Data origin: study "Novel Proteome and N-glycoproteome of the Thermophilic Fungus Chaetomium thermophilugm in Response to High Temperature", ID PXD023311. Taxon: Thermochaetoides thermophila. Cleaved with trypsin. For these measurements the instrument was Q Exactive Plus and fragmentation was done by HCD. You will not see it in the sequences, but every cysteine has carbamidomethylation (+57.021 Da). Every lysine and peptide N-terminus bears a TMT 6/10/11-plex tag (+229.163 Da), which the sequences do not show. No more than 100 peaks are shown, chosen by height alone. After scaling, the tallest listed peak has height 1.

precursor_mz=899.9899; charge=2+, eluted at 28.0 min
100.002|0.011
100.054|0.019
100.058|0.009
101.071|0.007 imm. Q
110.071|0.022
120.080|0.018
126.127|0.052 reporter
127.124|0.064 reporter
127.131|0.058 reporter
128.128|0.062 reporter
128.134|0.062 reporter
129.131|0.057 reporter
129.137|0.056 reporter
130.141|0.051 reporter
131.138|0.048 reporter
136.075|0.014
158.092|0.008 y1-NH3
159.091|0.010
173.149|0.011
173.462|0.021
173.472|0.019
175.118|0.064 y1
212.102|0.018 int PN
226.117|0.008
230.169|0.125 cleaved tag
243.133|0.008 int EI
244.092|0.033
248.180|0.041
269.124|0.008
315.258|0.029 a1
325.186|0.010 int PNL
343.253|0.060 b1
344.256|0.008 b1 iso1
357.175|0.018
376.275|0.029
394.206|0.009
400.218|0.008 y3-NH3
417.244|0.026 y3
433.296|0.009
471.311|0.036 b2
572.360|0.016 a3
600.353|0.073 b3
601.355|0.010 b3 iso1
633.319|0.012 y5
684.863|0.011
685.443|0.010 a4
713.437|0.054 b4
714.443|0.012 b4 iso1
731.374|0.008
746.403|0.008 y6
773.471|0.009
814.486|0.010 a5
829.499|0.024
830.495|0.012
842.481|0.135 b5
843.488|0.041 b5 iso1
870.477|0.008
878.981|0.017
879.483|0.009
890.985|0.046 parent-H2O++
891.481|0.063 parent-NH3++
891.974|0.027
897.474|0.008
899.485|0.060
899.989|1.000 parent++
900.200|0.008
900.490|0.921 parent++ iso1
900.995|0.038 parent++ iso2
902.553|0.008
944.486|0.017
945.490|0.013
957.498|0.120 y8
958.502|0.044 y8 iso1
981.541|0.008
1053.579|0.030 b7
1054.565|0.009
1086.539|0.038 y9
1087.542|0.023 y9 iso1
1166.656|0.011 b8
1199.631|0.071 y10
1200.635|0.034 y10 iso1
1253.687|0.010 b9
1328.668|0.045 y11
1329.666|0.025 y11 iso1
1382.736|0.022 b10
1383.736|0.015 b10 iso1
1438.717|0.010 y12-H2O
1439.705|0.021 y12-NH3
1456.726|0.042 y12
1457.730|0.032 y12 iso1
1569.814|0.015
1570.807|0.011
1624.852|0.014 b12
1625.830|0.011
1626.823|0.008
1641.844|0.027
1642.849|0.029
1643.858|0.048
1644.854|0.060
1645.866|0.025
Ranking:
1. LQEIEPNLSELER: 0.99
Modified residues: only the fixed ones
Chemical formula: C75[13C]4H132N19[15N]O27
Explained intensity: 83%
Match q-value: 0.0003
Protein match: Chromo domain-containing protein (CTHT_0028380, G0S7J6)
Organism: Chaetomium thermophilum
Residues the ladder does not order: P6-N7, L11-E12